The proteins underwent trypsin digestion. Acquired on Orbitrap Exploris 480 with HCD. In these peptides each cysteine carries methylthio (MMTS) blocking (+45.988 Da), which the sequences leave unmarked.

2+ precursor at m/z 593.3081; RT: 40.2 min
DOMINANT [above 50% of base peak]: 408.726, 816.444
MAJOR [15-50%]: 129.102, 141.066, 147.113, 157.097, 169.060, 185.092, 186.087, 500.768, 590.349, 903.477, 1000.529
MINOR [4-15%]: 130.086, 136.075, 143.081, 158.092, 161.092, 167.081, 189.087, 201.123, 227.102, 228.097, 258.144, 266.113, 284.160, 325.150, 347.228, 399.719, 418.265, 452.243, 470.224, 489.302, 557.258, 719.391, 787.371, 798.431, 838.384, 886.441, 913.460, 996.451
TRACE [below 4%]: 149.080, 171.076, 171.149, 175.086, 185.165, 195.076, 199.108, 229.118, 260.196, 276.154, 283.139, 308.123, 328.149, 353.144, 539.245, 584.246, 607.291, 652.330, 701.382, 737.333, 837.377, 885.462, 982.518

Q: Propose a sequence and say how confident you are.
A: ANPSPETAASLK, high

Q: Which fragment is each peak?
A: y1-H2O = 129.10, y1-NH3 = 130.09, int. AA = 143.08, y1 = 147.11, int. PS-CO = 157.10, a2 = 158.09, int. PS-H2O = 167.08, b2-NH3 = 169.06, int. PS = 185.09, b2 = 186.09, int. PE-CO = 199.11, int. SL = 201.12, int. PE = 227.10, y2 = 260.20, b3-NH3 = 266.11, b3 = 283.14, int. PET = 328.15, y3 = 347.23, b4-NH3 = 353.14, y8-H2O 2+ = 399.72, y8 2+ = 408.73, y4 = 418.27, y9 2+ = 452.24, int. PETAA = 470.22, y5 = 489.30, y10 2+ = 500.77, int. PETAAS = 557.26, y6 = 590.35, y7-H2O = 701.38, y7 = 719.39, y8-H2O = 798.43, y8 = 816.44, y9-H2O = 885.46, y9-NH3 = 886.44, y9 = 903.48, y10-H2O = 982.52, y10 = 1000.53